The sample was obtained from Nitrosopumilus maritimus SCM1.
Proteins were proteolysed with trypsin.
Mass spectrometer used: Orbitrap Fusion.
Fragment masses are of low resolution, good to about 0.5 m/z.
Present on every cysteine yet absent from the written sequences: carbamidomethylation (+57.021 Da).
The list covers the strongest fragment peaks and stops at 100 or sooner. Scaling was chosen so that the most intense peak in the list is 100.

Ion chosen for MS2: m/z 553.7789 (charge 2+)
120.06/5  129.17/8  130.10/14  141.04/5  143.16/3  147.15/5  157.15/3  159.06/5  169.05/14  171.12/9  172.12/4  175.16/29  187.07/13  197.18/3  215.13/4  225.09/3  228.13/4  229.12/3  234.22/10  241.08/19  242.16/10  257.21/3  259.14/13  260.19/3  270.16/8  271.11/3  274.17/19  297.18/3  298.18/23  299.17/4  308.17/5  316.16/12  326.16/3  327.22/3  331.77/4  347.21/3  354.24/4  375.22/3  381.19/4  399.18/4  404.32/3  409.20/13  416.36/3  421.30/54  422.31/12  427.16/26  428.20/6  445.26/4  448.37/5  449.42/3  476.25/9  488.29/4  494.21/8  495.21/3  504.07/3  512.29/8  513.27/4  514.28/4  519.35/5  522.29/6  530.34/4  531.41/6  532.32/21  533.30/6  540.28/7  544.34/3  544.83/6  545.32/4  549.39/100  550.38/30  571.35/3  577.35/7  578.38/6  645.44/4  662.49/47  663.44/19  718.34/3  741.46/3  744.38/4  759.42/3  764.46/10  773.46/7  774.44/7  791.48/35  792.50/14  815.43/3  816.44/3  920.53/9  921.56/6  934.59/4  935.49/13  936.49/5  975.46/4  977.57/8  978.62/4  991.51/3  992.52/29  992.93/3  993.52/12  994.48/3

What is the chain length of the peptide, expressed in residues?
Peptide length = 9 residues.

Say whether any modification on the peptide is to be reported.
No, none.

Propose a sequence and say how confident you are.
EGEEIQFVR
Certainty: 0.99
Lower-ranked matches: none

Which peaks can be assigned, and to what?
175.16 = y1+, 274.17 = y2+, 421.30 = y3+, 549.39 = y4+, 662.49 = y5+, 791.48 = y6+, 920.53 = y7+, 977.57 = y8+, 187.07 = b2+, 316.16 = b3+, 445.26 = b4+, 157.15 = y1-H2O+, 257.21 = y2-NH3+, 532.32 = y4-NH3+, 645.44 = y5-NH3+, 773.46 = y6-H2O+, 169.05 = b2-H2O+, 298.18 = b3-H2O+, 427.16 = b4-H2O+, 540.28 = b5-H2O+, 815.43 = b7-H2O+, 816.44 = b7-NH3+, 159.06 = a2+, 120.06 = F immonium, 422.31 = y3+ M+1, 428.20 = b4-H2O+ M+1, 533.30 = y4-NH3+ M+1, 550.38 = y4+ M+1, 663.44 = y5+ M+1, 792.50 = y6+ M+1, 921.56 = y7+ M+1, 978.62 = y8+ M+1

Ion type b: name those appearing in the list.
b2, b3 and b4.

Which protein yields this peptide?
Glutamate--tRNA ligase (gltX, A9A423), residues 544 to 552.

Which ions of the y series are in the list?
y1, y2, y3, y4, y5, y6, y7 and y8.

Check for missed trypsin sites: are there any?
None.